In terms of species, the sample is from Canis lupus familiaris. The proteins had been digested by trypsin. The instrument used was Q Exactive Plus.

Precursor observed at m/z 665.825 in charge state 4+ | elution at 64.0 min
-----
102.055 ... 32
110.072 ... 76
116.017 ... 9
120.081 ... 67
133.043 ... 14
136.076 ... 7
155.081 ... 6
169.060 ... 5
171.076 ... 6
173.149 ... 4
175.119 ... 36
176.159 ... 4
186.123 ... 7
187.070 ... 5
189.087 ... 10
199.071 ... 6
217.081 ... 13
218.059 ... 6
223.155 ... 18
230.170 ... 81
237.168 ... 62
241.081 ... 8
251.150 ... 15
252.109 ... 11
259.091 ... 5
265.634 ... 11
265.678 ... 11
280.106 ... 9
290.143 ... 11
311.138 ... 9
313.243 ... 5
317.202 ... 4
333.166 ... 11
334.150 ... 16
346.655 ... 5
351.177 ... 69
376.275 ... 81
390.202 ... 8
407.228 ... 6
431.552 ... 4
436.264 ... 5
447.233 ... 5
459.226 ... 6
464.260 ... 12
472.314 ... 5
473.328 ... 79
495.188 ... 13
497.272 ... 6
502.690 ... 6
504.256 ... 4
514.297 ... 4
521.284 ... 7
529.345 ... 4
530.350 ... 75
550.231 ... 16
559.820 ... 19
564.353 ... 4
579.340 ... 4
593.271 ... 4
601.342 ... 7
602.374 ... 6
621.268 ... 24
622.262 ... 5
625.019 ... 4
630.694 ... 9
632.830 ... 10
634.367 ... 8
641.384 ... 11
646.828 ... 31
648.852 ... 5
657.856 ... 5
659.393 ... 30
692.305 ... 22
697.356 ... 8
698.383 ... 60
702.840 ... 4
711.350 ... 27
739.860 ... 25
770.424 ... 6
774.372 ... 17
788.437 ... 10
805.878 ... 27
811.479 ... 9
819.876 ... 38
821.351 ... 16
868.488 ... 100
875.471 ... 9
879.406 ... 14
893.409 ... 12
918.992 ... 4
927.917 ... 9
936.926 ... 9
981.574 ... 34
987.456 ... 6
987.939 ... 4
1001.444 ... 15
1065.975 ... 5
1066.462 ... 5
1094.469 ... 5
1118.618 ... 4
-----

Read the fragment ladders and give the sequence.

A precursor at m/z 665.825 with charge 4+ means a neutral mass of 2659.271 Da.

y ions: C-terminus first, starting mass water plus a proton (19.018):
y1 376.275: +357.257 = K(+229.16)
y2 473.328: +97.053 = P
y3 530.350: +57.022 = G
y4 659.393: +129.043 = E
y5 788.437: +129.044 = E
y6 875.471: +87.034 = S
Delta (MH+ - last y): 1784.81 = residues left unassigned

b ladder as read from the N-terminus, with a proton (1.007) as the base:
b1 390.202: +389.195 = C(+57.02) with the terminal +229.16
b2 550.231: +160.029 = C(+57.02)
b3 621.268: +71.037 = A
b4 692.305: +71.037 = A
b5 821.351: +129.046 = E

Across the two ladders, b 821.351 to the complement of y 875.471: 964.46 = residues left unassigned

Result: (+229.16)-C(+57.02)C(+57.02)AAE<964.46>SEEGPK(+229.16), incomplete where a mass is shown.

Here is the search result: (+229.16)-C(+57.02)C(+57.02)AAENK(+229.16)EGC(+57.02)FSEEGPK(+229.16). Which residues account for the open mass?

The gap of 964.46 is NK(+229.16)EGC(+57.02)F, calculated 964.464.
Peptide mass: 2659.265 Da (calculated).

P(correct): 99%
Marked peaks:
| m/z | ion |
|---|---|
| 230.170 | tag ion |
| 376.275 | y1 |
| 473.328 | y2 |
| 530.350 | y3 |
| 120.081 | immonium F |
| 237.168 | y2(2+) |
| 819.876 | b10(2+) |
| 102.055 | immonium E |
| 646.828 | b7(2+) |
| 659.393 | y4 |
| 711.350 | b8(2+) |
| 739.860 | b9(2+) |
| 621.268 | b3 |
| 692.305 | b4 |
| 550.231 | b2 |
| 821.351 | b5 |
| 1001.444 | b13(2+) |
| 133.043 | immonium C(cam) |
| 217.081 | SE internal |
| 893.409 | b11(2+) |
| 265.678 | y3(2+) |
| 641.384 | y4-H2O |
| 788.437 | y5 |
| 189.087 | SE-CO internal |
| 936.926 | b12(2+) |
| 875.471 | y6 |
| 927.917 | b12-H2O(2+) |
| 241.081 | EE-H2O internal |
| 390.202 | b1 |
| 199.071 | SE-H2O internal |
| 770.424 | y5-H2O |
| 218.059 | GC(+57.02) internal |
| 155.081 | GP internal |
| 1065.975 | b14(2+) |
| 169.060 | EG-H2O internal |
| 187.070 | EG internal |
| 1094.469 | b15(2+) |
| 259.091 | EE internal |
| 593.271 | a3 |
| 702.840 | b8-NH3(2+) |